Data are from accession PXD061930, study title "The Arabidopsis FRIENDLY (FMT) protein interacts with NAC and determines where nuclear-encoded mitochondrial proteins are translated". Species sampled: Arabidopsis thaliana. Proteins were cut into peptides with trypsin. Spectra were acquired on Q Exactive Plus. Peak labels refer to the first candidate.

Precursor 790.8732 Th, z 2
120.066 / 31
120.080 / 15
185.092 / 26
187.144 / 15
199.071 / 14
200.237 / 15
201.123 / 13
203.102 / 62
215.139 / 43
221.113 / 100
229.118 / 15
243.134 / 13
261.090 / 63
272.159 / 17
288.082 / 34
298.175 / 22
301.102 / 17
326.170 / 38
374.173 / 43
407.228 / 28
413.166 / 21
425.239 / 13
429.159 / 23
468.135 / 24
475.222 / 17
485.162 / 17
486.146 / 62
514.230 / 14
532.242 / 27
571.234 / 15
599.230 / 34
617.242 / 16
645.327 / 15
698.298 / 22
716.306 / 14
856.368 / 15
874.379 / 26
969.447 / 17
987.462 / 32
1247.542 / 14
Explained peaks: y(1) at 120.066 | LT-CO internal at 187.144 | b(2)-H2O at 199.071 | DI-CO internal at 201.123 | y(2)-H2O at 203.102 | LT internal at 215.139 | y(2) at 221.113 | DI internal at 229.118 | EL internal at 243.134 | ME internal at 261.090 | SAI internal at 272.159 | N[Deamidated]GD internal at 288.082 | IME internal at 374.173 | MELT internal at 475.222 | b(5)-H2O at 486.146 | b(6)-H2O at 599.230 | b(6) at 617.242 | b(7)-H2O at 698.298 | b(7) at 716.306 | b(9)-H2O at 856.368 | b(9) at 874.379 | b(10)-H2O at 969.447 | b(10) at 987.462 | b(12) at 1247.542
Best hit: ESN[Deamidated]GDIVSAIMELTT [90%]
Mods: deamidation on N3; Monoisotopic mass: 1579.7287 Da; Precursor error: +2.0 ppm; Explained intensity: 69%; Measured neutral mass: 1579.732 Da; Residues whose order the peaks leave open: E1-I6, S8-A9, M11-E12